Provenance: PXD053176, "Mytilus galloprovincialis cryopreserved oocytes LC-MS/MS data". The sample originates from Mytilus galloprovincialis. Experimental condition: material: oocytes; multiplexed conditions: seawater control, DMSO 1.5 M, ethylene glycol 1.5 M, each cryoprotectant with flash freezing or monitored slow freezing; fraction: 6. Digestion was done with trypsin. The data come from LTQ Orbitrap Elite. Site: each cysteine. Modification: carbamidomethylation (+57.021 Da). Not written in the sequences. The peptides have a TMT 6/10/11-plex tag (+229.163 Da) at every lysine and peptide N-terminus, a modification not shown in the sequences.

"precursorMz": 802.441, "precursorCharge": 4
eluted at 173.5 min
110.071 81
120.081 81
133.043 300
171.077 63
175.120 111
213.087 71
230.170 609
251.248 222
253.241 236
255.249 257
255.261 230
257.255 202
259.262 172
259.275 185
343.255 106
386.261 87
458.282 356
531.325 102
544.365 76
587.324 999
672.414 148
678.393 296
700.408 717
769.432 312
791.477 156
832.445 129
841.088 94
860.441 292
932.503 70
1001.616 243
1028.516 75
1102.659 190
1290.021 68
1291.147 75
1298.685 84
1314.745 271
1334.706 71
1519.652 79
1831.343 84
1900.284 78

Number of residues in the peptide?
It has 25 residues.

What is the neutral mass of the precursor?
The m/z less the proton mass (1.00728), all multiplied by 4, is 3205.735 Da.

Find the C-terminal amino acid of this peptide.
Arginine, R.

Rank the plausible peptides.
LN[Deamidated]EICVSTSDSVKPDTPLLFSGLVR (prob. 99%)

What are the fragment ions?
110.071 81 ?
120.081 81 Imm-F
133.043 300 Imm-C(cam)
171.077 63 ?
175.120 111 y1
213.087 71 int(PD)
230.170 609 whole tag
251.248 222 ?
253.241 236 ?
255.249 257 ?
255.261 230 ?
257.255 202 ?
259.262 172 ?
259.275 185 ?
343.255 106 b1
386.261 87 ?
458.282 356 b2
531.325 102 y5
544.365 76 int(SVK)
587.324 999 b3
672.414 148 a4
678.393 296 y6
700.408 717 b4
769.432 312 ?
791.477 156 y7
832.445 129 a5
841.088 94 ?
860.441 292 b5
932.503 70 ?
1001.616 243 y9
1028.516 75 ?
1102.659 190 y10
1290.021 68 ?
1291.147 75 ?
1298.685 84 ?
1314.745 271 y12
1334.706 71 ?
1519.652 79 ?
1831.343 84 ?
1900.284 78 ?

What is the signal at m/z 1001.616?
Assignment for m/z 1001.616: y9, i.e. the last 9 residues (PLLFSGLVR), charge 1+.

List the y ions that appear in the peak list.
y1, y5, y6, y7, y9, y10 and y12.

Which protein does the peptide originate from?
Vitellogenin domain-containing protein (MGAL_10B076141, A0A8B6HLJ4), residues 320 to 344 (shared; other genes: 1).

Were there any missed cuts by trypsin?
None present.